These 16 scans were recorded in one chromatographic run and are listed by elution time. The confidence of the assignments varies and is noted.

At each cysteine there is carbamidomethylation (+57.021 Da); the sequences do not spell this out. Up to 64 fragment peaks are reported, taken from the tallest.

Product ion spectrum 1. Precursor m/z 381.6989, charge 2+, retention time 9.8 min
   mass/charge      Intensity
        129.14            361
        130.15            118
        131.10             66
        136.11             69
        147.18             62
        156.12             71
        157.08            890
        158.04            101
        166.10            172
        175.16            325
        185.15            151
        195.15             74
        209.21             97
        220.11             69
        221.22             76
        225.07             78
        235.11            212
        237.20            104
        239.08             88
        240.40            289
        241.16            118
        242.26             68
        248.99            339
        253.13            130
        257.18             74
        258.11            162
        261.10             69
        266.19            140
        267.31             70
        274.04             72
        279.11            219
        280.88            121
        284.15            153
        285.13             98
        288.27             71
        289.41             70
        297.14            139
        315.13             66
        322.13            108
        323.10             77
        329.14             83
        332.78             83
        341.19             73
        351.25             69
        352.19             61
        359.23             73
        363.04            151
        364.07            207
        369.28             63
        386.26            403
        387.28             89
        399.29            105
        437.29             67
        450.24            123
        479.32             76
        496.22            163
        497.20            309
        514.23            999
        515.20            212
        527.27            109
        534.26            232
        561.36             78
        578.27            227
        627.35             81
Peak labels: no ion series assigned
Proposed peptides: unidentified

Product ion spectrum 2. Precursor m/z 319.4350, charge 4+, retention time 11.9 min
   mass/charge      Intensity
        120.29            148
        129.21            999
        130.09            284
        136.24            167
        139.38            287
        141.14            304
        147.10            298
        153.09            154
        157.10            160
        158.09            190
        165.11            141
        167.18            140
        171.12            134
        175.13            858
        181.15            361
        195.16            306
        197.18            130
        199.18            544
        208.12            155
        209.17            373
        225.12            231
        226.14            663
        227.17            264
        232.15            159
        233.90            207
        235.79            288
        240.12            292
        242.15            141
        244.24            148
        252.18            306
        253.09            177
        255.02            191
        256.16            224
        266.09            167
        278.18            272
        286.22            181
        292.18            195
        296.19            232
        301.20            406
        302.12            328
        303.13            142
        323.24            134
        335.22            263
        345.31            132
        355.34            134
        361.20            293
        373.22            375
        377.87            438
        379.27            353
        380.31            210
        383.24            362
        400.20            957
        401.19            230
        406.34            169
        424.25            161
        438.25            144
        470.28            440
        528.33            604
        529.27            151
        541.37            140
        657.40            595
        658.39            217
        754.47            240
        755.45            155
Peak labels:
  175.13 y1+ +R
  303.13 y2+ +Q
  400.20 y3+ +P
  528.33 y4+ +K
  657.40 y5+ +E
  754.47 y6+ +P
  377.87 y6++
  226.14 b2+ +KP
  323.24 b3+ +P
  424.25 b4+ +T
  438.25 b8++
  157.10 y1-H2O+
  158.09 y1-NH3+
  208.12 b2-H2O+
  209.17 b2-NH3+
  252.18 y6+++ or b5-H2O++
  383.24 y10+++ or y3-NH3+
  401.19 y3+ 13C
  529.27 y4+ 13C
  658.39 y5+ 13C
Proposed peptides:
1. KPPTPPEKPQR, 99%
Molecular formula: C57H95N17O16
Precursor mass error: -2.6 ppm
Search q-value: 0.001
From protein: Unconventional myosin-XVB (MYO15B, Q96JP2)
Location: 1990-2000

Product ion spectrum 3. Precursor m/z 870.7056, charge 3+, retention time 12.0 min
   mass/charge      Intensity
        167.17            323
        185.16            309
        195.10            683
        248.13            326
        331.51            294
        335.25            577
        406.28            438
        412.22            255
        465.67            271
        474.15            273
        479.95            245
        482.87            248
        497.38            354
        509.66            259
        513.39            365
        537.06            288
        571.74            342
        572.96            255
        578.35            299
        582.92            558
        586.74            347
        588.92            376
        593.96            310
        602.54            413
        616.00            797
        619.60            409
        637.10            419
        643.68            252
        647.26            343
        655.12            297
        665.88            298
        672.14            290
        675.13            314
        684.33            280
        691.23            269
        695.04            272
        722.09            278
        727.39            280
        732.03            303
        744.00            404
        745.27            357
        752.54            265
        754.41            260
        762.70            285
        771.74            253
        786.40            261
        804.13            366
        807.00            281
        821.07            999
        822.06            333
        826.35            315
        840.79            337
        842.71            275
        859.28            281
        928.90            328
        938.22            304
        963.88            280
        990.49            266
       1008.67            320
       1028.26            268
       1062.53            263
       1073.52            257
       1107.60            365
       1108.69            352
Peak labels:
  248.13 y2+ +TK
  335.25 y3+ +S
  406.28 y4+ +A
  1107.60 y11+
  655.12 y13++ +DS
  691.23 y14++ +A
  195.10 b2+ +HG
  479.95 b9++
  537.06 b10++ +N
  616.00 b12++ +TG
  752.54 b15++ +ADS
  167.17 a2+
Proposed peptides:
1. HGPSSSHMHNTGADSPSCSNGVASTK, 90%
Molecular formula: C102H160N36O41S2
Precursor mass error: -1.3 ppm
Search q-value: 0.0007
From protein: Ran-binding protein 10 (RANBP10, Q6VN20)
Location: 372-397

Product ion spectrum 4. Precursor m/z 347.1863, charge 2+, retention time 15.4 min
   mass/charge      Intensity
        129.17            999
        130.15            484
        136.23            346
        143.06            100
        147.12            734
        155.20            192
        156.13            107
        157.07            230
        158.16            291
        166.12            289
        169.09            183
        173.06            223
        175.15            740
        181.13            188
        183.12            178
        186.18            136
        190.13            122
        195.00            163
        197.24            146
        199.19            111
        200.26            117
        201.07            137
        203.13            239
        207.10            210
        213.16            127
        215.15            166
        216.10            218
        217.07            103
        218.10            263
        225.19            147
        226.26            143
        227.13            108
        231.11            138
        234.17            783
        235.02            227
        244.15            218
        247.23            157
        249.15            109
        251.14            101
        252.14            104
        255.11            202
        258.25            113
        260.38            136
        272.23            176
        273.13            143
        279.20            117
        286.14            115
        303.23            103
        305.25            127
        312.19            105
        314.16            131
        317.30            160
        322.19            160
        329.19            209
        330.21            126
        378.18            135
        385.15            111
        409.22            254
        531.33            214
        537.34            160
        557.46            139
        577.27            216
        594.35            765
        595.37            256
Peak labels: no ion series assigned
Proposed peptides: unknown

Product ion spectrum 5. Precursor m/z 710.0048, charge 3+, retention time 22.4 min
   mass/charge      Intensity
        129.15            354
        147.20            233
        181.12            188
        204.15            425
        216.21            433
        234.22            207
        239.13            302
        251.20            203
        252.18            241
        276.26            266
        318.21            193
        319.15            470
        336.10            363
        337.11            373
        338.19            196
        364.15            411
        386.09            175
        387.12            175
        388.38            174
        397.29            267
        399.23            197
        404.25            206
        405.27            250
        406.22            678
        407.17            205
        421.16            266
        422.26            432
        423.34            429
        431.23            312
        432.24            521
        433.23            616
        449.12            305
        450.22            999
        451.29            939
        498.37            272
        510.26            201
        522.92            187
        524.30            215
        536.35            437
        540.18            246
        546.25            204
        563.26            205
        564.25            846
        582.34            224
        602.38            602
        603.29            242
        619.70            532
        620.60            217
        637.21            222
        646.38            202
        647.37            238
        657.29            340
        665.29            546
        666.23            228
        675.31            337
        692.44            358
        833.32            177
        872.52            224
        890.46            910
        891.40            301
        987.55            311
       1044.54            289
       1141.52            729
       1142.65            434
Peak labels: no ion series assigned
Proposed peptides: none found

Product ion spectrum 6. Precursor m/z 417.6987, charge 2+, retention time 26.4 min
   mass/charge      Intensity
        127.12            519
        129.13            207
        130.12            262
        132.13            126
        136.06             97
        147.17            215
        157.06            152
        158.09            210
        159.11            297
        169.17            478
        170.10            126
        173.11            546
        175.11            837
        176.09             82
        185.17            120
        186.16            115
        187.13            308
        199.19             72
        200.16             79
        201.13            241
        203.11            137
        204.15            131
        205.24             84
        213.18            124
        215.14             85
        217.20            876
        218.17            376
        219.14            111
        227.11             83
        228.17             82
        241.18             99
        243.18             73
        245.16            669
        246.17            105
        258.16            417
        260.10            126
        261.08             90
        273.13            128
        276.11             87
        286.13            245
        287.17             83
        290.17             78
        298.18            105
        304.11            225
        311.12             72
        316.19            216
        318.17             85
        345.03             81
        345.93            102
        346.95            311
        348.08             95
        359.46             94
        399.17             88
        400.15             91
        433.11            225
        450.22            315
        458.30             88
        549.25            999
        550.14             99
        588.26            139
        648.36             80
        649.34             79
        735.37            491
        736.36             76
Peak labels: no ion series assigned
Proposed peptides: unidentified

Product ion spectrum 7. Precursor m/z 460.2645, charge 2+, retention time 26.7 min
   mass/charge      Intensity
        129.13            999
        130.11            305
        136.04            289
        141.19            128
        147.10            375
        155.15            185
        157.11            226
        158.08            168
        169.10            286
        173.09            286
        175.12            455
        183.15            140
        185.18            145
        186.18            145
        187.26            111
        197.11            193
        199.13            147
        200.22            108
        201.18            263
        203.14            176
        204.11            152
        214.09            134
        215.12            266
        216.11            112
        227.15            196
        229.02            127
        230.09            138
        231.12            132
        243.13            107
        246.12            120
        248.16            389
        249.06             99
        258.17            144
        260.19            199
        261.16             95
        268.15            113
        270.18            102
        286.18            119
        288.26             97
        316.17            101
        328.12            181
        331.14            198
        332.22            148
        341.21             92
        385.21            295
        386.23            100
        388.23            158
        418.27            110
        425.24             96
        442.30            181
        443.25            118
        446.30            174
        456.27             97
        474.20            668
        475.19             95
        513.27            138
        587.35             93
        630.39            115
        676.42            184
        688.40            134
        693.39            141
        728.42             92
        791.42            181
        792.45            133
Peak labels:
  147.10 y1+ +K
  248.16 y2+ +T
  474.20 y4+ +PE
  587.35 y5+ +L
  791.42 y7+ +GF
  186.18 b2+ +KG
  446.30 b4+ +FL
  129.13 y1-H2O+
  456.27 y4-H2O+
  169.10 b2-NH3+
  316.17 b3-NH3+
  475.19 y4+ 13C
Proposed peptides:
1. KGFLPETK, 90%
Molecular formula: C43H70N10O12
Precursor mass error: -3.3 ppm
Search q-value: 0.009
From protein: Myb-binding protein 1A (MYBBP1A, Q9BQG0)
Location: 1172-1179

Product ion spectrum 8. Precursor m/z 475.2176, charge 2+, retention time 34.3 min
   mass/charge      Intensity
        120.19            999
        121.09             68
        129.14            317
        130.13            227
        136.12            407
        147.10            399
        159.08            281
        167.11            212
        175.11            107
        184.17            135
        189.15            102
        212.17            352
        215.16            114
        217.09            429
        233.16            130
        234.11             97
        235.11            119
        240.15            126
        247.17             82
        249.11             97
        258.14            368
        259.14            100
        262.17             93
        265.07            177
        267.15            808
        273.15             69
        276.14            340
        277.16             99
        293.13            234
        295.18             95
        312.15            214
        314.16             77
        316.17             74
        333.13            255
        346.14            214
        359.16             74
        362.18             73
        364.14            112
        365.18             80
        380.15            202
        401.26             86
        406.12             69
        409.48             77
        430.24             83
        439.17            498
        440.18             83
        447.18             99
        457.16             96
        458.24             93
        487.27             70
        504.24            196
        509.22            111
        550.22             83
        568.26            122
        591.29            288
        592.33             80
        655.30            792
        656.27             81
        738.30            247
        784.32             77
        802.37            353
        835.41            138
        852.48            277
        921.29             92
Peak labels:
  147.10 y1+ +K
  276.14 y2+ +E
  439.17 y3+ +Y
  568.26 y4+ +E
  655.30 y5+ +S
  802.37 y6+ +F
  295.18 b2+ +FF
  129.14 y1-H2O+
  258.14 y2-H2O+
  550.22 y4-H2O+
  784.32 y6-H2O+
  364.14 b3-H2O+
  267.15 a2+
  136.12 immonium Y
  440.18 y3+ 13C
Proposed peptides:
1. FFSEYEK, 95%
Molecular formula: C46H60N8O14
Precursor mass error: -2.4 ppm
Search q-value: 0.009
From protein: Calcium-binding protein 39 (CAB39, Q9Y376)
Location: 210-216

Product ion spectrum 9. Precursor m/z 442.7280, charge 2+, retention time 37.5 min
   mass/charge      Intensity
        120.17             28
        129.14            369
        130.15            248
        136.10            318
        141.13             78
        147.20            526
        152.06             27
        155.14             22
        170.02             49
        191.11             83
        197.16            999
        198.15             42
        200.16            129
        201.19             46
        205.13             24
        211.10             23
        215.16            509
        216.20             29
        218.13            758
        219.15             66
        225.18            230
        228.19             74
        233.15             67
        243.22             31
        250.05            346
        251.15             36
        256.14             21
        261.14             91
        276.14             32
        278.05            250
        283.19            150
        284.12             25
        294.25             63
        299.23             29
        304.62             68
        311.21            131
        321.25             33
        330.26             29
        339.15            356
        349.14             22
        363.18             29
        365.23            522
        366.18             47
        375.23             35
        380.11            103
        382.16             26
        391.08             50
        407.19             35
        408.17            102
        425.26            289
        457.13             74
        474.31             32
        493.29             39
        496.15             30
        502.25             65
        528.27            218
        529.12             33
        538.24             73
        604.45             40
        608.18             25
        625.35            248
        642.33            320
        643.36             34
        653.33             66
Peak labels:
  147.20 y1+ +K
  218.13 y2+ +A
  365.23 y3+ +F
  528.27 y4+ +Y
  642.33 y5+ +N
  243.22 b2+ +EL
  129.14 y1-H2O+
  200.16 y2-H2O+
  625.35 y5-NH3+
  225.18 b2-H2O+
  339.15 b3-H2O+
  502.25 b4-H2O+
  215.16 a2+
  120.17 immonium F
  136.10 immonium Y
  366.18 y3+ 13C
  529.12 y4+ 13C
  643.36 y5+ 13C
Proposed peptides:
1. ELNYFAK, 80%

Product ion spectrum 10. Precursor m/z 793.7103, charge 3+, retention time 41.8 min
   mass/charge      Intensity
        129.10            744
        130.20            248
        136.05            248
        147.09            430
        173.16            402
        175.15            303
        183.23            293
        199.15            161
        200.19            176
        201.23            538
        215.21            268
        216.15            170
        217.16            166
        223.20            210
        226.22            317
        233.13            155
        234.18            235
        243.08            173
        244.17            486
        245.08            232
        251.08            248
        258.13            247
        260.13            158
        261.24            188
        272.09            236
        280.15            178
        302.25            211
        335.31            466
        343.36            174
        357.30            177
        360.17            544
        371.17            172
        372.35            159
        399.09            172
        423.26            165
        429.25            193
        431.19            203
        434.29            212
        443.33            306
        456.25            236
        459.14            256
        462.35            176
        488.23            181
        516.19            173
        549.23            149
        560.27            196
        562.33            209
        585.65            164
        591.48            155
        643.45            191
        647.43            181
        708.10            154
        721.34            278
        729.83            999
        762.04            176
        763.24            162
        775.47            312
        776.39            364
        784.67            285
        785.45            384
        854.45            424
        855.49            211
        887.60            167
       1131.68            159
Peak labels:
  175.15 y1+ +R
  335.31 y2+ +C
  762.04 y14++
  258.13 b2+ +EK
  371.17 b3+ +L
  429.25 b9++
  721.34 b16++
  431.19 y3-NH3+
  560.27 y4-NH3+
  343.36 b7++ or a3+
  136.05 immonium Y
Proposed peptides:
1. EKLSGLGGDPGADATAAYQELCR, 60%

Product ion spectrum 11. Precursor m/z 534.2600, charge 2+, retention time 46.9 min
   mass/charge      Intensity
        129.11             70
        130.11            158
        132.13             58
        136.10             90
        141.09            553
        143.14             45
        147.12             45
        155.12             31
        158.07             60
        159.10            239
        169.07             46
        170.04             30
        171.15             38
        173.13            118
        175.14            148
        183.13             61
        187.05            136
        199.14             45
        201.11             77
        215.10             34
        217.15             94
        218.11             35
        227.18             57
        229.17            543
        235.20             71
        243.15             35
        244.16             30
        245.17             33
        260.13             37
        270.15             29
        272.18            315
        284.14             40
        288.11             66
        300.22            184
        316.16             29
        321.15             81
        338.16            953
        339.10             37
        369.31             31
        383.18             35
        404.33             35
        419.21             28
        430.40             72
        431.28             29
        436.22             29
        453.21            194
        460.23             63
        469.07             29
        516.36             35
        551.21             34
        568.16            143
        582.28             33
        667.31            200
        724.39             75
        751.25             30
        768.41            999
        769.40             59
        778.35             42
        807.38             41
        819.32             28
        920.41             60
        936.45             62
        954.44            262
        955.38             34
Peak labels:
  175.14 y1+ +R
  338.16 y2+ +Y
  453.21 y3+ +D
  568.16 y4+ +D
  667.31 y5+ +V
  768.41 y6+ +T
  954.44 y7+ +W
  300.22 b2+ +IW
  158.07 y1-NH3+
  321.15 y2-NH3+
  436.22 y3-NH3+
  551.21 y4-NH3+
  936.45 y7-H2O+
  383.18 b3-H2O+
  272.18 a2+
  136.10 immonium Y
  159.10 immonium W
  769.40 y6+ 13C
  955.38 y7+ 13C
Proposed peptides:
1. IWTVDDYR, 99%
Molecular formula: C49H70N12O15
Precursor mass error: -2.7 ppm
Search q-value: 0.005
From protein: Autophagy-related protein 16-1 (ATG16L1, Q676U5)
Location: 392-399

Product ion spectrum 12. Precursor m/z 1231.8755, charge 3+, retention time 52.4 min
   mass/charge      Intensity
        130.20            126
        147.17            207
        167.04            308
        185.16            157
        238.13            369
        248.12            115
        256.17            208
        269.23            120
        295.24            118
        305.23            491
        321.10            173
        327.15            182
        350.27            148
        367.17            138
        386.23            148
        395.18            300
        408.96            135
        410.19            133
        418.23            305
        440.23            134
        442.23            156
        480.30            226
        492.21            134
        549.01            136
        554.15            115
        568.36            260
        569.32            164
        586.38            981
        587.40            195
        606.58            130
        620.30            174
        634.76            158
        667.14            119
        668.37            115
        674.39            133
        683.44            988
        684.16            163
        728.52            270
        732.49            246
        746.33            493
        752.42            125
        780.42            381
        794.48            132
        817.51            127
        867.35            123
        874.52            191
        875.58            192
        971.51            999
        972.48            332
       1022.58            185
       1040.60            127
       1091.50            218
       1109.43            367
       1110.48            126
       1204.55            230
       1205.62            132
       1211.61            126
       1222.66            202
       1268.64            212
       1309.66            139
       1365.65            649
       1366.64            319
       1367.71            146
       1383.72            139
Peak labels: no ion series assigned
Proposed peptides: unassigned

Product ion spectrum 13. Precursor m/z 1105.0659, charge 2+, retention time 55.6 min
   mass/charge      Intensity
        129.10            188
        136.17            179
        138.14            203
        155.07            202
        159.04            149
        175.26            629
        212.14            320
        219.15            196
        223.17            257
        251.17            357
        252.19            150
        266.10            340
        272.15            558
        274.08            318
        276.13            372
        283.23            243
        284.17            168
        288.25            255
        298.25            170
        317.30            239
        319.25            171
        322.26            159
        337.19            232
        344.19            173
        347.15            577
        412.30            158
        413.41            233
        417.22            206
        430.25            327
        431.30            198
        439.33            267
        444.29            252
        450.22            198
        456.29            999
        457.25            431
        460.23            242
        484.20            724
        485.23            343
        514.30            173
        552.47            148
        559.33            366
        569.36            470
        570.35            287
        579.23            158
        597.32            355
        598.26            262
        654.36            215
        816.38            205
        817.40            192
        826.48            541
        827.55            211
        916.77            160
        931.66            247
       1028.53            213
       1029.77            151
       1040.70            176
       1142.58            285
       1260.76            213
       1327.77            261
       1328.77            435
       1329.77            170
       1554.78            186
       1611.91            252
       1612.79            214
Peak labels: no ion series assigned
Proposed peptides: no confident match

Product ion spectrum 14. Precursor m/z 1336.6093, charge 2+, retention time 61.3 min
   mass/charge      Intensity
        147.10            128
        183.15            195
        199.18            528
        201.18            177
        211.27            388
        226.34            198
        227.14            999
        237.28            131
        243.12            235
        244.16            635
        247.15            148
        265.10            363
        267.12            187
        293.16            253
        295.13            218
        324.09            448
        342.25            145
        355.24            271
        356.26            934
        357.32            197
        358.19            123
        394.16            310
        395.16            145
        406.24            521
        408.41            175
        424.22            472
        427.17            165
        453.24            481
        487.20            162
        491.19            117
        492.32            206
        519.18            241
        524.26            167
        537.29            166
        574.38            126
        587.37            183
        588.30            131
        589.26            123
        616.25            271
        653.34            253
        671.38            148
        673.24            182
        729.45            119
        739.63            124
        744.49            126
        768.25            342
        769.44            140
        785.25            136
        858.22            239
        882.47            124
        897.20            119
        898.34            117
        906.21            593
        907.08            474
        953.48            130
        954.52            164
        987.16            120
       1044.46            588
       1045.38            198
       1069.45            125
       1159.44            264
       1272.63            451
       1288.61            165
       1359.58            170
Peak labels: no ion series assigned
Proposed peptides: not identified

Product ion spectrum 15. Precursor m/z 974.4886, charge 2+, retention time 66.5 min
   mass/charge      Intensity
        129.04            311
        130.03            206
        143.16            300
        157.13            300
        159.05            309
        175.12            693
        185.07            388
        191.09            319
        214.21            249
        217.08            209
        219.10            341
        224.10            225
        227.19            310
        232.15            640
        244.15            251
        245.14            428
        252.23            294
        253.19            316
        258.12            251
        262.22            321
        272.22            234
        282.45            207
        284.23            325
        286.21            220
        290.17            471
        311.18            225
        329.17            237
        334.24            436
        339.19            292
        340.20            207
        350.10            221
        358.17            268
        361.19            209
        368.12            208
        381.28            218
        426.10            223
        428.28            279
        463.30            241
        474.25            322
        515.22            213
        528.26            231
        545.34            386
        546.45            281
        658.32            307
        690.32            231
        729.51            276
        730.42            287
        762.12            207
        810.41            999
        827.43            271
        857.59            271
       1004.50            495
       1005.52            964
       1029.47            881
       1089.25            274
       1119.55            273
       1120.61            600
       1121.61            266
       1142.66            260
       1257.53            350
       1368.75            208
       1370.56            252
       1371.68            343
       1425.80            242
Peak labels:
  175.12 y1+ +R
  290.17 y2+ +D
  690.32 y6+
  1029.47 y9+ +PIE
  515.22 y9++
  1142.66 y10+ +L
  1368.75 y12+ +PE
  1425.80 y13+ +G
  762.12 y14++ +P
  810.41 y15++ +P
  185.07 b2+ +SP
  329.17 b4+ +GS
  426.10 b5+ +P
  272.22 y2-H2O+
  224.10 b3-H2O+
  311.18 b4-H2O+
  157.13 a2+
  214.21 a3+
Proposed peptides:
1. SPGSPPGPELPIETALDDR, 95%
Molecular formula: C84H134N22O31
Precursor mass error: +2.1 ppm
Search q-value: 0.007
From protein: Partitioning defective 3 homolog (PARD3, Q8TEW0)
Location: 692-710

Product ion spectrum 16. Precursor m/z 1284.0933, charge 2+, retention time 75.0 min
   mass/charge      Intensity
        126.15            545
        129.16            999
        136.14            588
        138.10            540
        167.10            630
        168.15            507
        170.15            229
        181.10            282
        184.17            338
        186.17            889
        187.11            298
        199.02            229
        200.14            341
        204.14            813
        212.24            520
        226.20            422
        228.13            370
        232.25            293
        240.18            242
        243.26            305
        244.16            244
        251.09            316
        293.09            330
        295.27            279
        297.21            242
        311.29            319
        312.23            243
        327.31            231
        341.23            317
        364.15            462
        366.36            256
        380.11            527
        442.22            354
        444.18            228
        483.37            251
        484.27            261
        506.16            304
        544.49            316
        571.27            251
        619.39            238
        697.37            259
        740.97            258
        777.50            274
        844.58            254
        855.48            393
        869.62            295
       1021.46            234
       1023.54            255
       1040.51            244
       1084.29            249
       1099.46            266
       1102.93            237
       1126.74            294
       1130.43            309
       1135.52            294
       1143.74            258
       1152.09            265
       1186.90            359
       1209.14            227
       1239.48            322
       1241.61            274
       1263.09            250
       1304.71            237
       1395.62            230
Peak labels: no ion series assigned
Proposed peptides: no reliable match

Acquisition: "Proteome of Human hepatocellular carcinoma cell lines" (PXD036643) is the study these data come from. Sample: Homo sapiens. Cells lysed in T-PER with sonication, FASP trypsin digestion, high-pH reversed-phase tip fractionation into six fractions; nanoLC C18 80-min gradient on Orbitrap Fusion Lumos, DDA with HCD and ion-trap MS2. The sample: run type: fraction series; strain: HCCLM3; material: cultured cells; health: hepatocellular carcinoma; medium: DMEM with 10% fetal bovine serum; extract: whole-cell lysate tryptic peptides, high-pH reversed-phase fractionated; fraction: 3. Cleaved with trypsin. The technique used to fragment the peptides was HCD. Fragment masses are of low resolution, good to about 0.5 m/z.